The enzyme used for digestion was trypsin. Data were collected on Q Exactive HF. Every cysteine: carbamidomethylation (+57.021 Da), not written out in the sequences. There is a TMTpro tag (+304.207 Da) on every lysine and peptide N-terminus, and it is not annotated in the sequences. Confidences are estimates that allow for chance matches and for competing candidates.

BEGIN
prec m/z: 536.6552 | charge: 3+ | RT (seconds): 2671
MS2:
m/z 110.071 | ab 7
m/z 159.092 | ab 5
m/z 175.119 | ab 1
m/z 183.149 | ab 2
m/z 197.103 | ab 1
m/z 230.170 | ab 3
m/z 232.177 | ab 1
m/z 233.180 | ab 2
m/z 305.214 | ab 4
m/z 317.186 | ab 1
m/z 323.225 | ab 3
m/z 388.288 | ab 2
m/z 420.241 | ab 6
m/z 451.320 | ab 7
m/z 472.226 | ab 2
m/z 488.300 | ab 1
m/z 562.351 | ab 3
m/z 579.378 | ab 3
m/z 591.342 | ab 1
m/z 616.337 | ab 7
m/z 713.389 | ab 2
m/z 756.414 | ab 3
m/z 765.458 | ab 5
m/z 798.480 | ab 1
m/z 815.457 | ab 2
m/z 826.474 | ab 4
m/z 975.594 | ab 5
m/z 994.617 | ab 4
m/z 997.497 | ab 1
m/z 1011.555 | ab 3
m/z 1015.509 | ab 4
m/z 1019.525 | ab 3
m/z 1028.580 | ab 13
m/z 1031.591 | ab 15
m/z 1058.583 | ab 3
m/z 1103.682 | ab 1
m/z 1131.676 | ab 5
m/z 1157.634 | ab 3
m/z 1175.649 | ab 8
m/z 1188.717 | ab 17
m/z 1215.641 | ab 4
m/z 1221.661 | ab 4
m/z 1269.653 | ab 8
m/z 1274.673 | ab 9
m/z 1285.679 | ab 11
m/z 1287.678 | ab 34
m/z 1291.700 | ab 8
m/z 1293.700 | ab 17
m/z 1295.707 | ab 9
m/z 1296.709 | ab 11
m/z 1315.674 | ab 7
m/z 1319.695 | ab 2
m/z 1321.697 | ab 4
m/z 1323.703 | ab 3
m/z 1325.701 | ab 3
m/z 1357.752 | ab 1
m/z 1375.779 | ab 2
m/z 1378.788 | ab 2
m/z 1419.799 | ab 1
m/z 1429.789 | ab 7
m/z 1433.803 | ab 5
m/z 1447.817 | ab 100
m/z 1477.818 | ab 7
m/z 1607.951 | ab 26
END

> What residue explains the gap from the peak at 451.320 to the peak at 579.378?
Observed 128.058, residue mass 128.059, matched to glutamine (Q).

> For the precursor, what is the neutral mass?
1606.944 Da, where the mass equals 3 times (m/z − 1.00728).

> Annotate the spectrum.
159.092 [immonium W] | 305.214 [intact tag] | 317.186 [b3++] | 420.241 [b1] | 451.320 [y1] | 488.300 [y5++] | 562.351 [y2-NH3] | 579.378 [y2] | 616.337 [b3-NH3] | 713.389 [b4-NH3] | 765.458 [y3] | 826.474 [b5-NH3] | 975.594 [y5] | 1157.634 [b7] | 1188.717 [y7] | 1607.951 [precursor]

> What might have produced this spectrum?
DGRPLWQK
P(correct): 99%